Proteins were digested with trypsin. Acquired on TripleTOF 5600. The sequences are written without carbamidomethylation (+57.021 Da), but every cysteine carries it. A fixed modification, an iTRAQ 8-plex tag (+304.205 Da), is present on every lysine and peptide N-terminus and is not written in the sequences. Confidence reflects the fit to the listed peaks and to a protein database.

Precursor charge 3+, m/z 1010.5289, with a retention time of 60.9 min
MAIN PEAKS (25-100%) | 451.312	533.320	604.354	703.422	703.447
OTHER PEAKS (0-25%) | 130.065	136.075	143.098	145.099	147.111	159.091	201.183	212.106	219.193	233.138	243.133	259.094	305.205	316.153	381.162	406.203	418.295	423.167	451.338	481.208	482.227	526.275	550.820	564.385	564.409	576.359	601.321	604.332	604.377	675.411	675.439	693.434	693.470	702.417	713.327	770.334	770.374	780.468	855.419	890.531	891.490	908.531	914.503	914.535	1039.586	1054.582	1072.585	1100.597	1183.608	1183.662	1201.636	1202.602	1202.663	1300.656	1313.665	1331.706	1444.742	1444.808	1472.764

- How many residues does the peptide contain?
  Length: 21 residues.

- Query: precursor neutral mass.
  With 1.00728 as the proton mass, (m/z − 1.00728) × 3 = 3028.565 Da.

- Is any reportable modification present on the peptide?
  No.

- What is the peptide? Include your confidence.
  IDAVPNWTVDGIIEYMQSEIK
Match confidence: almost certain, 99%

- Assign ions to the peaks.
  * 451.312 = y1+
* 564.409 = y2+
* 693.434 = y3+
* 780.468 = y4+
* 908.531 = y5+
* 1039.586 = y6+
* 1202.663 = y7+
* 1331.706 = y8+
* 1444.742 = y9+
* 418.295 = b1+
* 533.320 = b2+
* 604.354 = b3+
* 703.422 = b4+
* 914.535 = b6+
* 1100.597 = b7+
* 1201.636 = b8+
* 1472.764 = b11+
* 675.439 = y3-H2O+
* 890.531 = y5-H2O+
* 891.490 = y5-NH3+
* 1313.665 = y8-H2O+
* 1183.662 = b8-H2O+
* 576.359 = a3+
* 243.133 = internal IE
* 316.153 = internal TVD
* 423.167 = internal YMQ
* 713.327 = internal PNWTVD
* 136.075 = immonium Y
* 159.091 = immonium W

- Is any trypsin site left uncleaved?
  No missed cleavages.

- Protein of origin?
  Serine/threonine-protein kinase BSK1-like TPR repeats domain-containing protein (Ahy_A06g027528, A0A445CNZ8), residues 278 to 298.